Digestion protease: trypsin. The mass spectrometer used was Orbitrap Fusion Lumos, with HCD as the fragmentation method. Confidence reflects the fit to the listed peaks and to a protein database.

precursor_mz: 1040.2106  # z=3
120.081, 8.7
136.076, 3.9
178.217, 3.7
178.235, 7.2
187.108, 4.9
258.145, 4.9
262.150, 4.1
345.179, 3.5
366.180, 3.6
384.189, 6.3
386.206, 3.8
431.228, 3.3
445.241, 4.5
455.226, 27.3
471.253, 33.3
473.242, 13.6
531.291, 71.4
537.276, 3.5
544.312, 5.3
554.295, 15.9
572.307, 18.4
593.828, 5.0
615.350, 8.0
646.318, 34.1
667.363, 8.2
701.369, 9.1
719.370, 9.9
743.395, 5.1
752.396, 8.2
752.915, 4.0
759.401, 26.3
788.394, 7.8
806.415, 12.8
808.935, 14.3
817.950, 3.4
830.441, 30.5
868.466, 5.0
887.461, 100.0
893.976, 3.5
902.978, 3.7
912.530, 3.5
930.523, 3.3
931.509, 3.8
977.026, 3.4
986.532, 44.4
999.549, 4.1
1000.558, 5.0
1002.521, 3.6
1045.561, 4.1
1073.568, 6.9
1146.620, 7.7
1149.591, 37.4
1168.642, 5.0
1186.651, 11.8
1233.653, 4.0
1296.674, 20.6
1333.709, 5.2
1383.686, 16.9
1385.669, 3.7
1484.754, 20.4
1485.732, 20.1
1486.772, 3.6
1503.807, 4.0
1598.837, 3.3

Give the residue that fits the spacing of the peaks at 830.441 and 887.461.
Measured gap 57.020 versus residue mass 57.021: a match to glycine (G).

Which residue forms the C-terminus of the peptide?
Arginine (R).

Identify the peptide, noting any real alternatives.
SVASGAVFSPVALFSTLTSFYVGALDPTASR
Probability correct: 99%

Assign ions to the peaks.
{"120.081": "immonium F", "136.076": "immonium Y", "187.108": "b2", "258.145": "b3", "262.150": "y2", "345.179": "b4", "384.189": "b5-H2O", "431.228": "int. VFSP", "445.241": "a6", "455.226": "b6-H2O", "473.242": "b6", "531.291": "y5", "544.312": "a7", "554.295": "b7-H2O", "572.307": "b7", "615.350": "int. PVALFS", "646.318": "y6", "701.369": "b8-H2O", "719.370": "b8", "759.401": "y7", "788.394": "b9-H2O", "806.415": "b9", "830.441": "y8", "887.461": "y9", "986.532": "y10", "1002.521": "b11", "1073.568": "b12", "1149.591": "y11", "1168.642": "b13-H2O", "1186.651": "b13", "1296.674": "y12", "1333.709": "b14", "1383.686": "y13", "1484.754": "y14", "1503.807": "b16-H2O"}

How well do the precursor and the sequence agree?
Calculation gives m/z 1040.2080, hence an error of +2.5 ppm.

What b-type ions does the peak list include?
b2, b3, b4, b6, b7, b8, b9, b11, b12, b13 and b14.

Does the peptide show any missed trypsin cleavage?
None were missed.

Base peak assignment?
m/z 887.461 = y9; the last 9 residues (GALDPTASR), charge 1+.